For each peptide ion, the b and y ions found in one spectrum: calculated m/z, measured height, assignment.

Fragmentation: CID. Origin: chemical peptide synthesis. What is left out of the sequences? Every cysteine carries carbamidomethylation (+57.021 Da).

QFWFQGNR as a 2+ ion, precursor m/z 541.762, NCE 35
[175.119, 3.7] [y1]
[276.134, 20.0] [b2]
[289.162, 6.0] [y2]
[311.159, 2.8] [y5^2]
[346.183, 100.0] [y3]
[404.198, 35.1] [y6^2]
[462.214, 20.7] [b3]
[474.242, 74.9] [y4]
[477.733, 2.6] [y7^2]
[609.282, 6.3] [b4]
[621.310, 77.4] [y5]
[737.341, 4.8] [b5]
[794.362, 1.2] [b6]
[807.390, 45.2] [y6]
[908.405, 1.3] [b7]
[954.458, 1.6] [y7]

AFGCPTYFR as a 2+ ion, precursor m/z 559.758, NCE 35
[175.119, 1.1] [y1]
[219.113, 15.5] [b2]
[276.134, 3.7] [b3]
[322.187, 5.5] [y2]
[342.179, 1.5] [y5^2]
[422.195, 7.0] [y6^2]
[436.165, 37.5] [b4]
[450.705, 7.9] [y7^2]
[485.251, 3.6] [y3]
[524.239, 10.4] [y8^2]
[533.218, 1.4] [b5]
[586.298, 2.3] [y4]
[634.265, 2.3] [b6]
[683.351, 100.0] [y5]
[797.329, 4.7] [b7]
[843.382, 8.0] [y6]
[900.403, 61.6] [y7]
[944.397, 2.4] [b8]
[1047.472, 0.1] [y8]

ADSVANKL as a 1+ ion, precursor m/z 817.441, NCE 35
[260.197, 3.2] [y2]
[274.103, 1.4] [b3]
[373.172, 5.0] [b4]
[374.240, 15.4] [y3]
[444.209, 8.0] [b5]
[445.277, 18.9] [y4]
[544.345, 6.1] [y5]
[558.252, 19.2] [b6]
[631.377, 100.0] [y6]
[686.347, 22.8] [b7]
[746.404, 1.5] [y7]

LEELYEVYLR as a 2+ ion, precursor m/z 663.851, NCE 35
[243.134, 26.4] [b2]
[288.203, 15.9] [y2]
[340.192, 0.4] [y5^2]
[372.177, 27.4] [b3]
[421.724, 1.2] [y6^2]
[451.266, 53.5] [y3]
[478.266, 0.7] [y7^2]
[485.261, 32.5] [b4]
[542.787, 6.4] [y8^2]
[550.335, 29.9] [y4]
[607.309, 5.5] [y9^2]
[648.324, 31.2] [b5]
[679.377, 66.6] [y5]
[777.367, 16.5] [b6]
[842.441, 100.0] [y6]
[876.435, 31.0] [b7]
[955.525, 36.3] [y7]
[1039.498, 19.4] [b8]
[1084.567, 69.4] [y8]
[1152.582, 12.5] [b9]
[1213.610, 1.7] [y9]

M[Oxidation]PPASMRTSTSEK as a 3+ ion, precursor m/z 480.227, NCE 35
[147.113, 1.0] [y1]
[182.097, 0.6] [y3^2]
[245.095, 6.1] [b2]
[276.137, 0.2] [y5^2]
[276.155, 0.2] [y2]
[326.661, 0.2] [y6^2]
[342.148, 0.6] [b3]
[363.187, 0.6] [y3]
[394.183, 0.8] [b7^2]
[413.185, 0.8] [b4]
[444.707, 2.3] [b8^2]
[464.235, 2.6] [y4]
[470.232, 2.8] [y8^2]
[488.223, 0.1] [b9^2]
[500.217, 0.1] [b5]
[513.748, 8.9] [y9^2]
[538.747, 0.5] [b10^2]
[549.266, 14.0] [y10^2]
[551.267, 0.9] [y5]
[582.263, 1.6] [b11^2]
[597.793, 100.0] [y11^2]
[631.258, 0.3] [b6]
[646.319, 51.3] [y12^2]
[646.784, 51.3] [b12^2]
[652.315, 1.3] [y6]
[808.416, 0.1] [y7]
[888.407, 0.3] [b8]
[975.439, 0.1] [b9]
[1097.526, 0.1] [y10]
[1163.518, 0.1] [b11]

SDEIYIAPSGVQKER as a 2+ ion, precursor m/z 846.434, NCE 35
[304.162, 0.9] [y2]
[332.109, 4.9] [b3]
[402.222, 0.8] [y7^2]
[432.257, 1.8] [y3]
[445.193, 6.2] [b4]
[450.749, 3.6] [y8^2]
[486.267, 3.6] [y9^2]
[542.809, 2.6] [y10^2]
[560.315, 2.5] [y4]
[608.256, 13.2] [b5]
[624.341, 12.0] [y11^2]
[659.383, 1.2] [y5]
[680.883, 7.1] [y12^2]
[716.405, 2.9] [y6]
[721.340, 7.6] [b6]
[745.404, 19.3] [y13^2]
[759.378, 0.5] [b14^2]
[792.377, 9.2] [b7]
[803.437, 6.5] [y7]
[889.430, 0.1] [b8]
[900.490, 100.0] [y8]
[971.527, 76.5] [y9]
[976.462, 0.1] [b9]
[1033.484, 0.3] [b10]
[1084.611, 28.7] [y10]
[1132.552, 0.7] [b11]
[1247.674, 17.6] [y11]
[1260.611, 0.3] [b12]
[1360.758, 0.8] [y12]
[1388.706, 0.2] [b13]
[1489.801, 0.2] [y13]
[1517.748, 2.0] [b14]

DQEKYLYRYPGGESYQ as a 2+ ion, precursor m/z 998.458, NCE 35
[310.140, 2.8] [y2]
[373.135, 9.7] [b3]
[397.172, 1.3] [y3]
[501.230, 5.9] [b4]
[526.214, 1.1] [y4]
[583.236, 1.8] [y5]
[610.273, 0.1] [y10^2]
[630.306, 0.8] [b9^2]
[640.257, 2.5] [y6]
[664.294, 24.5] [b5]
[678.833, 1.2] [b10^2]
[707.344, 1.2] [b11^2]
[735.854, 4.8] [b12^2]
[737.310, 93.3] [y7]
[748.346, 2.3] [y12^2]
[777.378, 21.6] [b6]
[800.376, 37.3] [b13^2]
[812.394, 36.4] [y13^2]
[843.892, 29.4] [b14^2]
[876.915, 19.9] [y14^2]
[900.373, 46.9] [y8]
[925.423, 82.7] [b15^2]
[940.944, 73.7] [y15^2]
[1056.474, 69.6] [y9]
[1096.542, 50.9] [b8]
[1219.538, 79.7] [y10]
[1259.605, 100.0] [b9]
[1332.622, 72.1] [y11]
[1356.658, 9.8] [b10]
[1413.680, 10.5] [b11]
[1470.701, 5.5] [b12]
[1495.685, 66.5] [y12]
[1599.744, 9.8] [b13]
[1623.780, 6.9] [y13]
[1686.776, 2.9] [b14]
[1752.823, 2.3] [y14]
[1849.839, 3.6] [b15]

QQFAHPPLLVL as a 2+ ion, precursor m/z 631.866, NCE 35
[231.170, 15.1] [y2]
[257.124, 3.2] [b2]
[344.254, 2.1] [y3]
[355.174, 0.1] [b6^2]
[403.701, 0.2] [b7^2]
[404.193, 2.2] [b3]
[430.274, 0.6] [y8^2]
[457.338, 1.8] [y4]
[460.243, 3.3] [b8^2]
[475.230, 1.9] [b4]
[503.808, 2.9] [y9^2]
[516.785, 37.0] [b9^2]
[554.391, 1.3] [y5]
[566.319, 100.0] [b10^2]
[567.837, 2.2] [y10^2]
[612.289, 8.4] [b5]
[651.444, 20.2] [y6]
[709.342, 0.4] [b6]
[788.503, 6.4] [y7]
[859.540, 5.5] [y8]
[919.478, 4.4] [b8]
[1006.608, 12.2] [y9]
[1032.562, 19.9] [b9]
[1131.631, 1.5] [b10]
[1134.667, 0.1] [y10]

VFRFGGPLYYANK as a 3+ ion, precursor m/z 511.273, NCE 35
[147.113, 0.4] [y1]
[202.126, 0.5] [b3^2]
[247.144, 3.1] [b2]
[248.132, 2.7] [y4^2]
[261.156, 5.8] [y2]
[304.171, 2.6] [b5^2]
[329.663, 24.9] [y5^2]
[332.193, 25.7] [y3]
[381.208, 33.1] [b7^2]
[386.205, 1.5] [y6^2]
[403.245, 5.1] [b3]
[434.732, 23.5] [y7^2]
[437.750, 69.6] [b8^2]
[463.243, 11.4] [y8^2]
[491.753, 7.2] [y9^2]
[495.256, 74.3] [y4]
[519.282, 11.9] [b9^2]
[565.287, 4.0] [y10^2]
[600.814, 9.2] [b10^2]
[607.335, 6.8] [b5]
[636.332, 8.5] [b11^2]
[643.338, 47.2] [y11^2]
[658.320, 100.0] [y5]
[664.357, 23.7] [b6]
[693.354, 10.9] [b12^2]
[716.872, 34.5] [y12^2]
[761.409, 3.7] [b7]
[771.404, 16.8] [y6]
[868.456, 1.5] [y7]
[874.493, 22.5] [b8]
[925.478, 0.7] [y8]
[982.499, 0.1] [y9]
[1037.557, 3.7] [b9]
[1129.568, 0.3] [y10]
[1271.657, 0.2] [b11]

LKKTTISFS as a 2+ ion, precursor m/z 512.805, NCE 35
[236.168, 1.4] [b4^2]
[242.186, 23.0] [b2]
[253.118, 25.3] [y2]
[340.150, 10.2] [y3]
[343.234, 1.9] [b6^2]
[370.281, 7.8] [b3]
[386.750, 5.4] [b7^2]
[392.216, 0.1] [y7^2]
[453.234, 6.7] [y4]
[456.263, 28.2] [y8^2]
[460.284, 100.0] [b8^2]
[471.329, 13.0] [b4]
[554.282, 7.2] [y5]
[572.377, 9.9] [b5]
[655.330, 6.5] [y6]
[685.461, 68.8] [b6]
[772.493, 38.9] [b7]
[783.425, 93.9] [y7]
[911.520, 5.3] [y8]
[919.561, 7.9] [b8]

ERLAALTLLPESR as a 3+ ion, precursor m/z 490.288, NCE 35
[175.119, 3.8] [y1]
[200.121, 0.9] [b3^2]
[235.640, 0.3] [b4^2]
[244.627, 34.6] [y4^2]
[262.151, 100.0] [y2]
[271.158, 0.2] [b5^2]
[286.151, 0.8] [b2]
[301.169, 9.4] [y5^2]
[357.711, 2.6] [y6^2]
[378.224, 8.3] [b7^2]
[391.194, 3.8] [y3]
[399.235, 3.1] [b3]
[408.235, 6.0] [y7^2]
[434.766, 56.6] [b8^2]
[464.777, 0.9] [y8^2]
[470.272, 14.1] [b4]
[488.246, 4.3] [y4]
[491.308, 0.1] [b9^2]
[500.295, 0.1] [y9^2]
[535.814, 0.5] [y10^2]
[539.835, 0.8] [b10^2]
[541.309, 1.4] [b5]
[592.356, 0.3] [y11^2]
[601.330, 31.7] [y5]
[604.356, 1.4] [b11^2]
[647.872, 0.6] [b12^2]
[654.393, 5.9] [b6]
[670.406, 0.5] [y12^2]
[714.414, 5.5] [y6]
[755.441, 10.4] [b7]
[815.462, 1.6] [y7]
[868.525, 39.0] [b8]
[928.546, 0.1] [y8]
[981.609, 6.5] [b9]

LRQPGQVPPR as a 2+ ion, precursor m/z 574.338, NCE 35
[175.119, 9.8] [y1]
[270.192, 26.5] [b2]
[272.172, 6.1] [y2]
[276.666, 4.2] [b5^2]
[327.190, 1.6] [y6^2]
[369.224, 48.6] [y3]
[375.716, 6.3] [y7^2]
[390.230, 7.1] [b7^2]
[398.251, 17.6] [b3]
[468.293, 17.1] [y4]
[487.283, 11.2] [b9^2]
[495.304, 9.8] [b4]
[517.796, 18.3] [y9^2]
[552.325, 66.6] [b5]
[596.352, 4.7] [y5]
[653.373, 12.9] [y6]
[680.384, 18.6] [b6]
[750.426, 100.0] [y7]
[779.452, 81.2] [b7]
[876.505, 4.6] [b8]
[878.484, 62.2] [y8]
[973.558, 12.1] [b9]
[1034.585, 0.2] [y9]